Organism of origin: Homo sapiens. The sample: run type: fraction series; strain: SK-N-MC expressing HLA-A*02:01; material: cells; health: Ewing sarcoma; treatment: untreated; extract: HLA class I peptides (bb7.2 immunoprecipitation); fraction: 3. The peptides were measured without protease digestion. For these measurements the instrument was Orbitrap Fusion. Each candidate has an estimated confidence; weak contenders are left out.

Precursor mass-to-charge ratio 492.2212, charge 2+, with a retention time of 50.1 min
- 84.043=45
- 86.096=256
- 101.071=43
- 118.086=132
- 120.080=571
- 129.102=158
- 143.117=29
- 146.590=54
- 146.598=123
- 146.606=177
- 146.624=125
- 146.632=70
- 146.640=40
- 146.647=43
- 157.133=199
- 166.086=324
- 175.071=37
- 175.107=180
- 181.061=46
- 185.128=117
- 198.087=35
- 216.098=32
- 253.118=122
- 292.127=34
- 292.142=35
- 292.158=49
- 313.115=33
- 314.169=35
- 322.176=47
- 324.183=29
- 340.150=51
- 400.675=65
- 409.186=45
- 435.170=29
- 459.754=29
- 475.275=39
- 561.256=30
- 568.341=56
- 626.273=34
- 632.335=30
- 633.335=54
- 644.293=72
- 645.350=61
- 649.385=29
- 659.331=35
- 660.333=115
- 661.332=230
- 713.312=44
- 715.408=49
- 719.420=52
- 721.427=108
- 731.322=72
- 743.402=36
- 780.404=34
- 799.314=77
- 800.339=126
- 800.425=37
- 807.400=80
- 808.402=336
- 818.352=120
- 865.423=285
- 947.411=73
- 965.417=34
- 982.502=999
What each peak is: 166.086 = y1, 253.118 = y2, 340.150 = y3, 799.314 = y7, 185.128 = b2, 314.169 = b3, 644.293 = b6, 731.322 = b7, 818.352 = b8, 626.273 = b6-H2O, 713.312 = b7-H2O, 800.339 = b8-H2O, 157.133 = a2, 84.043 = imm. E-H2O, 86.096 = imm. L/I, 101.071 = imm. Q, 120.080 = imm. F
Ranked matches:
#1 ALEDSQSSF 0.99
Mods: none; Share of listed intensity explained: 34%; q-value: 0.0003; From protein: Conserved oligomeric Golgi complex subunit 2 (COG2, Q14746); Protein positions: 552-560